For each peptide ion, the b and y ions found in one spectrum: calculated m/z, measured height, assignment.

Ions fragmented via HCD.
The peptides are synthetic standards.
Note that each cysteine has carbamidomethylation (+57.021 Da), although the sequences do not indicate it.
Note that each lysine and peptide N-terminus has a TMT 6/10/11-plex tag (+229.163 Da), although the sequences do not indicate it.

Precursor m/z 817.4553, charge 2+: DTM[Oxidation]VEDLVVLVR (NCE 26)
175.119	46	y1
274.187	11	y2
345.197	36	b1
387.271	5	y3
446.245	6	b2
593.280	4	b3
692.349	6	b4
698.492	100	y6
813.519	16	y7
821.391	18	b5
936.418	67	b6
942.562	14	y8
1041.630	6	y9
1148.571	16	b8
1247.639	16	b9
1289.713	13	y11
1360.723	6	b10
1459.792	14	b11

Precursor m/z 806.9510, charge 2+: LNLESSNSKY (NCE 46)
343.254	65	b1
457.297	100	b2
539.339	15	y2
570.381	30	b3
626.371	14	y3
699.424	33	b4
740.414	5	y4
786.456	10	b5
827.446	7	y5
873.488	5	b6
914.478	9	y6
987.531	6	b7
1043.521	2	y7

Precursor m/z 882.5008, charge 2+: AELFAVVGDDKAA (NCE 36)
301.207	33	b1
430.250	100	b2
518.350	82	y3
543.334	63	b3
633.377	40	y4
690.402	63	b4
748.404	11	y5
761.440	88	b5
802.458	18	b11²⁺
805.425	38	y6
837.977	7	b12²⁺
860.508	52	b6
904.494	36	y7
959.576	27	b7
1003.562	15	y8
1016.598	6	b8
1074.599	17	y9
1131.625	11	b9
1221.668	13	y10
1246.652	9	b10

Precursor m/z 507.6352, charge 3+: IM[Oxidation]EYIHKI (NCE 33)
313.713	100	y3²⁺
343.254	6	b1
370.255	11	y4²⁺
451.787	9	y5²⁺
489.360	97	y2
490.290	9	b2
516.773	17	b6²⁺
619.332	40	b3
626.419	63	y3
739.503	6	y4
782.396	29	b4
895.480	23	b5

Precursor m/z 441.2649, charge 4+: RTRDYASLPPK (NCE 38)
237.168	12	y2²⁺
253.487	5	b4³⁺
285.694	26	y3²⁺
322.214	3	b3²⁺
331.521	2	b6³⁺
360.531	6	b7³⁺
376.276	31	y1
379.727	12	b4²⁺
461.259	3	b5²⁺
473.328	100	y2
487.319	1	b2
496.777	9	b6²⁺
540.293	29	b7²⁺
570.381	11	y3
596.835	16	b8²⁺

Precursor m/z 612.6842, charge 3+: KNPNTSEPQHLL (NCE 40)
245.186	3	y2
294.218	1	b1²⁺
351.239	10	b2²⁺
382.245	6	y3
399.766	1	b3²⁺
456.787	13	b4²⁺
507.311	18	b5²⁺
550.827	25	b6²⁺
587.428	5	b1
615.348	100	b7²⁺
663.875	24	b8²⁺
701.471	7	b2
727.904	28	b9²⁺
912.567	2	b4
1100.646	2	b6
1229.689	6	b7

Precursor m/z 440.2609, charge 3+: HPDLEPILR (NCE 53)
175.119	52	y1
184.118	13	b1²⁺
232.645	2	b2²⁺
288.203	15	y2
290.158	23	b3²⁺
367.229	100	b1
401.287	10	y3
464.282	2	b2
498.340	17	y4
579.309	12	b3